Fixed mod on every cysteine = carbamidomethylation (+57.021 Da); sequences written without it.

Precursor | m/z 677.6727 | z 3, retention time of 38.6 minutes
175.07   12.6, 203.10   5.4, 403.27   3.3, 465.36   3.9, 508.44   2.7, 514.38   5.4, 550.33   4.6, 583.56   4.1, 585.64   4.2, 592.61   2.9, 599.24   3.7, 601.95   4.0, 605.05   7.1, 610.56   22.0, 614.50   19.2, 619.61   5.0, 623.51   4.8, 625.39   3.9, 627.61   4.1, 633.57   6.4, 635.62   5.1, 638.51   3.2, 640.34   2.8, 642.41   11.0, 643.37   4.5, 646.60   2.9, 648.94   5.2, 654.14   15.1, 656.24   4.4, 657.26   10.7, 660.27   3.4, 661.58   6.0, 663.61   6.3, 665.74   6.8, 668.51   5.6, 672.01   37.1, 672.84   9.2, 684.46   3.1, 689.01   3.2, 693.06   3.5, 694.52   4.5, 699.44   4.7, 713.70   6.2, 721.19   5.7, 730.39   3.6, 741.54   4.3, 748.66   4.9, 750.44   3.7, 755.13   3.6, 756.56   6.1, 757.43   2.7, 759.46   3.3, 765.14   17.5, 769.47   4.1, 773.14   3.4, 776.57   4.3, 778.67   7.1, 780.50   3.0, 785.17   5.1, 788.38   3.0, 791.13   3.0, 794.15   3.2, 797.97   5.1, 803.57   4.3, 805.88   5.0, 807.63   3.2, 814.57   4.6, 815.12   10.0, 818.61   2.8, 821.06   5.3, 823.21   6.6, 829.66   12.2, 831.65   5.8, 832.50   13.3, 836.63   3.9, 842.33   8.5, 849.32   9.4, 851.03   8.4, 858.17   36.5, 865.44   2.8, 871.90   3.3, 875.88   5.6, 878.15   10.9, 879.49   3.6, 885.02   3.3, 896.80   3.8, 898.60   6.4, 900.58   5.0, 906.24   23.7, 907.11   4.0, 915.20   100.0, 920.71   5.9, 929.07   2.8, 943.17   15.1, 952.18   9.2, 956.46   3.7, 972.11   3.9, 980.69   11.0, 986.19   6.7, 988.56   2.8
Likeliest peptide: AMNGESVDGRQIRVDQAGK
Assignment confidence: secure
Also possible: none
PTMs: none | Chemical formula: C81H139N29O30S | Precursor mass error: -0.0 ppm | Intensity explained: 40% | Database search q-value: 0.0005 | From protein: Cold-inducible RNA-binding protein-like (LOC110081132, A0A6J0U042) | Taxon: Pogona vitticeps | Measured neutral mass: 2029.996 Da | Stretches of unproven order: S6-D8, G9-D15, Q16-G18
Marked peaks: y4 = 403.27; y11 2+ = 614.50; y14 2+ = 765.14; y15 2+ = 829.66; y16 2+ = 858.17; y17 2+ = 915.20; y17 3+ = 610.56; y18 2+ = 980.69; y18 3+ = 654.14; b2 = 203.10; b15 2+ = 815.12; b18 2+ = 943.17; a2 = 175.07; y17-H2O 2+ or b17-NH3 2+ = 906.24

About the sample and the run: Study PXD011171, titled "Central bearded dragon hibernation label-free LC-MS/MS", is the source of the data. Derived from Pogona vitticeps. The study profiles transcriptome and proteome changes across the hibernation season in a reptile, the central bearded dragon. Brain, heart and skeletal muscle were taken from three male animals per time point; proteomics compared late hibernation with 2 months post-arousal using label-free quantification. Cleavage enzyme: trypsin. Instrument of acquisition: Orbitrap Fusion Lumos. The fragment scans are low resolution (about ±0.5 m/z).